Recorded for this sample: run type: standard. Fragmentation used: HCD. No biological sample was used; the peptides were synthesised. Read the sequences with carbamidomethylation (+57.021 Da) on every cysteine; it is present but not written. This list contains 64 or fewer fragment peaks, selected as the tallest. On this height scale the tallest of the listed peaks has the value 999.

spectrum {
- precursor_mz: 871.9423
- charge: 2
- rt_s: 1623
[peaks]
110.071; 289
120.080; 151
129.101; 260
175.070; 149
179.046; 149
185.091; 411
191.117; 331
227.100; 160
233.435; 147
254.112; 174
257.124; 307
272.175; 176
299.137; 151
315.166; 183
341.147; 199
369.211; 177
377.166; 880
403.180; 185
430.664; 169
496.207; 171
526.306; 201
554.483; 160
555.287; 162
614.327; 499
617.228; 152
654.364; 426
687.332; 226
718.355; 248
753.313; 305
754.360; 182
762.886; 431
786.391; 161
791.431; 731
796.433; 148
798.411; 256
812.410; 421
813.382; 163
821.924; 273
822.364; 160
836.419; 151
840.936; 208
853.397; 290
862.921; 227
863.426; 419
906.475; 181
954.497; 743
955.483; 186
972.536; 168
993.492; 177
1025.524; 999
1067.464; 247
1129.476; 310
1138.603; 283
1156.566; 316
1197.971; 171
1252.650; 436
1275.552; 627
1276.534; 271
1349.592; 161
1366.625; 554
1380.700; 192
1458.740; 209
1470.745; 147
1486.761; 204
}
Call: AFGSGANLAYHQRIHT
Confidence: very strong
Calculated mass: 1741.8649 Da
Intensity explained: 42%
Precursor neutral mass: 1741.870 Da
Peak identities: y2 257.124; y4 526.306; y5 654.364; y6 791.431; y7 954.497; y8 1025.524; y9 1138.603; y10 1252.650; y12 1380.700; y14 2+ 762.886; y15 2+ 836.419; b8 718.355; b13 2+ 687.332; b14 1486.761; b15 2+ 812.410; y14-NH3 2+ 754.360; a2 191.117; p-H2O 2+ 862.921; p-NH3 2+ 863.426; imm. H 110.071; imm. F 120.080